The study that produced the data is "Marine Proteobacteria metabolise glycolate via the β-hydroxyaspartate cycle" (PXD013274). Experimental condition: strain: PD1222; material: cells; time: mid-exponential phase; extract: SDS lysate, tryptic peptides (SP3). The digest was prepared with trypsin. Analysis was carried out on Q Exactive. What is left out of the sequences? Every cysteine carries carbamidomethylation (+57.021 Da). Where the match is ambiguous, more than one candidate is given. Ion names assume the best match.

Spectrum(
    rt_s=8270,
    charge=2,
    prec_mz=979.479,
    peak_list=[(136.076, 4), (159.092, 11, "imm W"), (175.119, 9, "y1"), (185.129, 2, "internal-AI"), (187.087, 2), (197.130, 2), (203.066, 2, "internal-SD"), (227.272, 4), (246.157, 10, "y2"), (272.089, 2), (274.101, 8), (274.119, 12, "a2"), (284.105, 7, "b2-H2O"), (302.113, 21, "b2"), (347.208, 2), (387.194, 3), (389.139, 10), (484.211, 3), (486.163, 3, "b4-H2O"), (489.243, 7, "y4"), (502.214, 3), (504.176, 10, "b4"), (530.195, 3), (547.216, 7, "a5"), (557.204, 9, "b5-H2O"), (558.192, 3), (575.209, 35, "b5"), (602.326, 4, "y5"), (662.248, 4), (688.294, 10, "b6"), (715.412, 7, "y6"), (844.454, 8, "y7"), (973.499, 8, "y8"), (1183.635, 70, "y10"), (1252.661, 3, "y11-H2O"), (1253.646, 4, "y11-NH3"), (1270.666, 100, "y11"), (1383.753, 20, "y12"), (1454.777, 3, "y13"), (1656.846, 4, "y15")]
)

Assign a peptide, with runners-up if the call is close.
{"DWSDAISPIEEIINEAR": "99%"}

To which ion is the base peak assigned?
That peak, m/z 1270.666, is y11: the last 11 residues (SPIEEIINEAR), charge 1+.